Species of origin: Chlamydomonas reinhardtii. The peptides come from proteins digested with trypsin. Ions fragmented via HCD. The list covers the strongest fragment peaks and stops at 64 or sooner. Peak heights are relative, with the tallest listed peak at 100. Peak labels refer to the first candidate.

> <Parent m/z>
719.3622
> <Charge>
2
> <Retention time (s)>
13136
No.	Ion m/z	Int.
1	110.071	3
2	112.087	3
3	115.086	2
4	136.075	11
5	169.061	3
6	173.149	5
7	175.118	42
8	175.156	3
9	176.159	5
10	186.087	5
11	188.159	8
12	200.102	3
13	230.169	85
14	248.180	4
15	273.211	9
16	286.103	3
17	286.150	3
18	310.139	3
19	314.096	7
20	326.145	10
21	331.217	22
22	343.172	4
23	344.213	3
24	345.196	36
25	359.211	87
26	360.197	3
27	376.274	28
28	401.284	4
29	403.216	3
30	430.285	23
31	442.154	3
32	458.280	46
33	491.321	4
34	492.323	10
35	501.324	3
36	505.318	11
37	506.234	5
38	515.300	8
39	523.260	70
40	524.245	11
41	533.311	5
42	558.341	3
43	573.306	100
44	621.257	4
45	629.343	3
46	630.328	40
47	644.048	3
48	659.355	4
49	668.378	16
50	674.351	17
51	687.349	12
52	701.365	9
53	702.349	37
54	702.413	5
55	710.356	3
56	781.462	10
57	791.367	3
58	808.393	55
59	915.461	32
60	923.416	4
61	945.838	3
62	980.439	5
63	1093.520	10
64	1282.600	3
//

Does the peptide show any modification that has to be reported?
Yes, it carries a TMT 6/10/11-plex tag on the N-terminus and deamidation on N1.

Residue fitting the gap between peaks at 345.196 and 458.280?
The distance between the peaks is 113.084, which fits the residue mass of leucine or isoleucine (L/I), 113.084.

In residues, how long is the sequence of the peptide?
11 residues in total.

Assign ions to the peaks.
ion	m/z
y1	175.118
y3	360.197
y4	523.260
y7	808.393
y8	923.416
y9	980.439
y10	1093.520
b1	345.196
b2	458.280
b3	515.300
b4	630.328
b5	687.349
b7	915.461
y2-NH3	286.150
y3-NH3	343.172
y4-NH3	506.234
y5-NH3	621.257
y7-NH3	791.367
a2	430.285
a5	659.355
parent-H2O^2	710.356
internal GQ	186.087
immonium R-NH3	112.087
immonium Y	136.075
tag ion	230.169

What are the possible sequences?
(+229.16)-N(+0.98)LGDGIDYGQR
Conf.: firm, 99%

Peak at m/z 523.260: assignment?
The peak at m/z 523.260 is assigned to y4, which represents the last 4 residues (YGQR), charge 1+.

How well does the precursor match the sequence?
The theoretical value, m/z 719.3622, yields a relative error of 0.0 ppm.

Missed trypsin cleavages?
Zero.

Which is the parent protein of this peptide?
Parkin-co-regulated gene product (PACRG, B1B601), residues 255 to 265.